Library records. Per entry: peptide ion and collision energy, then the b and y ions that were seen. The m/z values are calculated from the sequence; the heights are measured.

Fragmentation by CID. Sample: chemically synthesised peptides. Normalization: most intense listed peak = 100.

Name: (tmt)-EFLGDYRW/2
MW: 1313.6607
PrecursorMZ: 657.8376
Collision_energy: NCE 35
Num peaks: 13
320.148 3 y4++
359.213 3 b1
506.281 3 b2
524.262 88 y3
555.793 15 b7++
619.365 5 b3
639.289 4 y4
676.387 1 b4
696.310 1 y5
791.414 100 b5
809.394 1 y6
954.477 2 b6
956.462 3 y7

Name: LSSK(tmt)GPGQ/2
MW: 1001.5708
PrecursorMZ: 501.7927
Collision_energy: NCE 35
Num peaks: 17
147.076 5 y1
201.123 3 b2
204.098 5 y2
288.155 1 b3
301.151 25 y3
323.210 2 b4++
358.172 38 y4
400.247 5 b6++
401.735 100 y6++
428.758 18 b7++
445.251 48 y7++
645.413 47 b4
702.435 38 b5
715.430 10 y5
802.462 8 y6
856.509 21 b7
889.494 1 y7

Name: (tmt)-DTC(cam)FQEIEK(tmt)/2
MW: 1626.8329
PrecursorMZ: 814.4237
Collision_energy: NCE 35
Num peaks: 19
345.197 61 b1
376.276 100 y1
446.245 17 b2
505.318 42 y2
511.790 2 y6++
591.805 4 y7++
606.275 26 b3
618.402 61 y3
642.329 6 y8++
747.445 47 y4
753.344 38 b4
875.504 29 y5
881.402 42 b5
1010.445 85 b6
1022.572 39 y6
1123.529 46 b7
1182.603 25 y7
1252.572 64 b8
1283.650 51 y8

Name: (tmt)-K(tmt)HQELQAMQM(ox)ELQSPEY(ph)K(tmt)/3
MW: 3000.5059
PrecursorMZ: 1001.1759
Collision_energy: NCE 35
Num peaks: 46
362.747 2 b2++
376.276 15 y1
423.204 4 y4++
426.776 5 b3++
466.720 1 y5++
491.298 10 b4++
530.749 2 y6++
547.840 9 b5++
587.428 9 b1
611.869 28 b6++
619.305 14 y2
647.388 30 b7++
712.908 24 b8++
724.487 5 b2
725.330 4 y9++
748.348 6 y3
776.937 51 b9++
789.360 3 y10++
845.401 97 y4
850.455 24 b10++
852.546 15 b3
854.880 4 y11++
890.398 5 y12++
914.976 46 b11++
932.433 83 y5
954.428 9 y13++
971.518 78 b12++
981.588 12 b4
1035.547 100 b13++
1075.491 7 y15++
1079.063 31 b14++
1094.672 8 b5
1139.520 1 y16++
1173.575 16 y7
1192.111 4 b16++
1208.050 3 y17++
1222.731 13 b6
1293.768 9 b7
1302.618 5 y8
1313.626 7 b17++
1424.808 13 b8
1449.653 4 y9
1552.867 5 b9
1708.752 2 y11
1779.790 2 y12
1828.945 2 b11

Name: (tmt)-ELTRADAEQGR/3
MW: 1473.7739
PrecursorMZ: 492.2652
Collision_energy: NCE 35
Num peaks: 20
175.119 7 y1
232.140 3 y2
280.643 1 y5++
338.156 1 y6++
359.213 13 b1
360.199 34 y3
365.226 19 b4++
400.745 4 b5++
451.726 2 y8++
458.258 100 b6++
472.297 25 b2
502.249 4 y9++
558.298 71 b8++
560.279 67 y5
573.345 7 b3
622.328 28 b9++
650.838 46 b10++
675.306 13 y6
729.446 1 b4
746.343 10 y7

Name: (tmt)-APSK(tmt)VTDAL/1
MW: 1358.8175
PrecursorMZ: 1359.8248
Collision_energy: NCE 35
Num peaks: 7
842.550 12 b4
875.540 1 y6
941.618 16 b5
1042.666 7 b6
1059.625 43 y8
1157.693 100 b7
1228.730 21 b8

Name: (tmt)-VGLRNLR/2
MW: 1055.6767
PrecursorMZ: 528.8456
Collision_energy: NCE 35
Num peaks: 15
175.119 7 y1
288.203 2 y2
328.226 4 b4++
329.239 5 b1
364.730 1 y6++
385.248 10 b5++
386.260 3 b2
402.246 4 y3
441.790 8 b6++
499.344 100 b3
655.445 2 b4
671.431 2 y5
728.453 4 y6
769.488 3 b5
882.572 11 b6

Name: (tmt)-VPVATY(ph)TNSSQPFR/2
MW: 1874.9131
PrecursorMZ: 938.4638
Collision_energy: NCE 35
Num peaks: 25
329.239 47 b1
419.240 12 y3
426.291 2 b2
525.360 22 b3
547.299 4 y4
590.245 2 y9++
596.397 7 b4
634.331 4 y5
676.288 4 y11++
697.445 4 b5
721.363 7 y6
725.822 3 y12++
774.348 14 y13++
835.406 8 y7
1041.522 3 b7
1155.565 5 b8
1179.483 3 y9
1242.597 3 b9
1280.531 12 y10
1329.629 3 b10
1351.568 25 y11
1450.636 8 y12
1457.688 6 b11
1547.689 100 y13
1701.809 5 b13

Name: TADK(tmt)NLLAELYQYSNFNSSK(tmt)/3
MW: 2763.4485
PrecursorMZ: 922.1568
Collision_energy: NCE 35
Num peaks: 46
376.276 22 y1
406.229 1 y5++
463.308 17 y2
493.298 2 b7++
506.767 3 y7++
528.816 6 b8++
550.340 18 y3
588.298 5 y8++
593.337 7 b9++
645.377 5 b4
649.880 12 b10++
652.328 9 y9++
664.383 35 y4
731.411 13 b11++
733.859 7 y10++
759.420 5 b5
790.401 7 y11++
795.440 30 b12++
811.451 28 y5
854.923 11 y12++
872.504 11 b6
876.972 57 b13++
890.441 100 y13++
925.494 3 y6
946.983 4 y14++
977.510 13 b15++
985.588 11 b7
1003.525 3 y15++
1012.526 50 y7
1051.044 55 b16++
1056.625 8 b8
1060.547 4 y16++
1108.065 13 b17++
1151.581 25 b18++
1175.589 28 y8
1185.668 10 b9
1195.097 8 b19++
1239.176 3 y17++
1296.689 4 y18++
1298.752 11 b10
1303.648 13 y9
1332.208 1 y19++
1461.815 7 b11
1466.711 7 y10
1589.874 4 b12
1752.937 1 b13

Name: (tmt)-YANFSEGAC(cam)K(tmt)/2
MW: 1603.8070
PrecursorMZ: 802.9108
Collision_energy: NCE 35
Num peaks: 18
376.276 16 y1
393.234 36 b1
464.271 27 b2
536.306 27 y2
578.314 44 b3
607.344 10 y3
664.365 100 y4
725.382 57 b4
793.408 30 y5
812.414 13 b5
880.440 65 y6
941.457 59 b6
998.478 13 b7
1027.508 38 y7
1069.515 25 b8
1141.551 44 y8
1212.588 62 y9
1229.546 14 b9